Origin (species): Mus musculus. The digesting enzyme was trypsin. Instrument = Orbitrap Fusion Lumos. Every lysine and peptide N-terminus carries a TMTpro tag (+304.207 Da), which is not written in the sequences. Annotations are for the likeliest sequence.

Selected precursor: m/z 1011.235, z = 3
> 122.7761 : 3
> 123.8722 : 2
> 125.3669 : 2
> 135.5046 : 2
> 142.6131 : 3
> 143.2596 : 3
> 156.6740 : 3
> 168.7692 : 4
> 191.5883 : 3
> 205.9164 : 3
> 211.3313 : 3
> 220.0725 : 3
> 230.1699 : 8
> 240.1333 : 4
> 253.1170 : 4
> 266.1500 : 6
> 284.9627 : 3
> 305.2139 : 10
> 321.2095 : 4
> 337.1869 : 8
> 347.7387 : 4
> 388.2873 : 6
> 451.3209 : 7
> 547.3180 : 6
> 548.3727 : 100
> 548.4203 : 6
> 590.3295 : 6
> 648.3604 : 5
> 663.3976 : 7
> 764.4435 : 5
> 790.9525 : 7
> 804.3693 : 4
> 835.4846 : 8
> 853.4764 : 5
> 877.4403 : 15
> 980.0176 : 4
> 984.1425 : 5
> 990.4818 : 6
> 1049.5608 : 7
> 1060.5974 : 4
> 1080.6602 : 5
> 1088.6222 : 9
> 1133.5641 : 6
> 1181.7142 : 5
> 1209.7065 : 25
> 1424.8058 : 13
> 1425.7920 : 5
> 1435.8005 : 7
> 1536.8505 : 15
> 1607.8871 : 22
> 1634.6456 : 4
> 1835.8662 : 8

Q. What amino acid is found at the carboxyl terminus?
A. Lysine, i.e. K.

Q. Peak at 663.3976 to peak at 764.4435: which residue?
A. A gap of 101.0459 fits threonine (T), residue mass 101.0477.

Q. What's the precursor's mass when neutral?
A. In daltons, 3030.683, from (m/z − 1.00728) × 3.

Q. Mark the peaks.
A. y1 (451.3209), y2 (548.3727), y3 (663.3976), y4 (764.4435), y5 (835.4846), y8 (1088.6222), y12 (1424.8058), b2 (547.3180), b3 (648.3604), b4 (1080.6602), b5 (1209.7065), b7 (1435.8005), b8 (1536.8505), b9 (1607.8871), a5 (1181.7142), int. PAA (240.1333), int. APP (266.1500), int. APPA (337.1869), tag ion (305.2139)

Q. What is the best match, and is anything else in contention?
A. NQTKEPETAPPAAGPVATDPK, probability 99%

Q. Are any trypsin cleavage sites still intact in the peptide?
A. The peptide has 1, after K4.

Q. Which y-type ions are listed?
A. y1, y2, y3, y4, y5, y8 and y12.

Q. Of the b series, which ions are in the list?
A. b2, b3, b4, b5, b7, b8 and b9.

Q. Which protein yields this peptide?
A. UPF0235 protein C15orf40 homolog (Q9CRC3), residues 13 to 33; number of other genes with the same peptide: 1.